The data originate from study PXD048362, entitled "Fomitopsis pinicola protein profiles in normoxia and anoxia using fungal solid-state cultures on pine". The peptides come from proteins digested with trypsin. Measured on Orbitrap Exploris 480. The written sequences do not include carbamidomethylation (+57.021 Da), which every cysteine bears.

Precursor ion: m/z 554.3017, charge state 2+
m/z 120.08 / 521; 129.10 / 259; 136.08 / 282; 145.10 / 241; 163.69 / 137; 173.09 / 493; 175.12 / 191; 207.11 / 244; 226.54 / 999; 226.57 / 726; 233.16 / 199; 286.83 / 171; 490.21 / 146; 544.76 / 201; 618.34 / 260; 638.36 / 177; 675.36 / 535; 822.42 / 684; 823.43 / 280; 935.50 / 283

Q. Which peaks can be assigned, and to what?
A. y1 at 175.12, y5 at 618.34, y6 at 675.36, y7 at 822.42, y8 at 935.50, b2 at 173.09, a2 at 145.10, immonium F at 120.08

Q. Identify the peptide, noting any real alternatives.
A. TAIFGPFAQR (high, 99%)

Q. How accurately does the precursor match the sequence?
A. The calculated value is m/z 554.3009, and the resulting error is +1.4 ppm.

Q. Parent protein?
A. BTB domain-containing protein (DAEQUDRAFT_661220, A0A165TVC4, Daedalea quercina), residues 174 to 183; it is shared, with other genes numbering 1.